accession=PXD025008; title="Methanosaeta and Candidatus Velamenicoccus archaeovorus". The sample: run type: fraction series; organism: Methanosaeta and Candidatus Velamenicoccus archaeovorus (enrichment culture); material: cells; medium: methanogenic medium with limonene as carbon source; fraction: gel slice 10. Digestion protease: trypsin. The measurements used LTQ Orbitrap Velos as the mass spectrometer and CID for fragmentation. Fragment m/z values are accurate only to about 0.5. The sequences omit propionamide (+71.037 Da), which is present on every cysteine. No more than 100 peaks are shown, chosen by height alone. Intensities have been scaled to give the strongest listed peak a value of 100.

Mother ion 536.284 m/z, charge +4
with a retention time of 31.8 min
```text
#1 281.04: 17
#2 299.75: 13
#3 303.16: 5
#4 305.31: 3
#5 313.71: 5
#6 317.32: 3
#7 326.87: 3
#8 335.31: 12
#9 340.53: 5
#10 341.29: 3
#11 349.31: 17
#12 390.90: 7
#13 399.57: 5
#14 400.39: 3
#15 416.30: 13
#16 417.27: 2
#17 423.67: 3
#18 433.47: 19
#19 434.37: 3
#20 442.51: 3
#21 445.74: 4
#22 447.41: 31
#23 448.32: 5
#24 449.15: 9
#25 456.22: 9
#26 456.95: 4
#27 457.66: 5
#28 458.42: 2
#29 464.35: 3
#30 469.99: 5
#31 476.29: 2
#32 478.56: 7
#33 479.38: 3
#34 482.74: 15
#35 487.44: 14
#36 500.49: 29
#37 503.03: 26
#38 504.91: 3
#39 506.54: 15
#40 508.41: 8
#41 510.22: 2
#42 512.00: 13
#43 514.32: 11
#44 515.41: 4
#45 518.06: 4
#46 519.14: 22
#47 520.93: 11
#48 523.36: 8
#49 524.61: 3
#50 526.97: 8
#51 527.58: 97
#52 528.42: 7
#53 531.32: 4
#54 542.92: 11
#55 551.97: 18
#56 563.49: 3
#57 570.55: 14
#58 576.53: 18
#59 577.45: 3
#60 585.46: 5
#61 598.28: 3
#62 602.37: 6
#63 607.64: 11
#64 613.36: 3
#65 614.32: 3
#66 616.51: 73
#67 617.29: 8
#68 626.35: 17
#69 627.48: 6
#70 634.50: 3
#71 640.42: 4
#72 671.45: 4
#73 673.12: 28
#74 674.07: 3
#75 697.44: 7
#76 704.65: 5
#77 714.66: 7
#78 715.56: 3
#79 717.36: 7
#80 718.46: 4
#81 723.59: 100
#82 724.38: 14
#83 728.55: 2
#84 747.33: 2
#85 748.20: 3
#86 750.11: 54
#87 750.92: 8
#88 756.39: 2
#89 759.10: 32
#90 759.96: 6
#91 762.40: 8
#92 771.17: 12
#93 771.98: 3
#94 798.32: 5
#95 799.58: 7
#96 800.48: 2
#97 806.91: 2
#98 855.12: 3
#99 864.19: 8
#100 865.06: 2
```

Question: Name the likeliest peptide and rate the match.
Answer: {"LREQVATLEEQKDADLQR": "99%"}

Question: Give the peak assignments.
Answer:
303.16	y2
416.30	y3
531.32	y4
602.37	y5
717.36	y6
487.44	y8^2+
551.97	y9^2+
616.51	y10^2+
673.12	y11^2+
449.15	y11^3+
723.59	y12^2+
759.10	y13^2+
506.54	y13^3+
626.35	b5
697.44	b6
349.31	b6^2+
456.22	b8^2+
520.93	b9^2+
771.17	b13^2+
864.19	b15^2+
750.11	y13-18^2+
512.00	b9-18^2+
514.32	y4-17 or b13^3+
417.27	y3 13C
627.48	b5 13C
718.46	y6 13C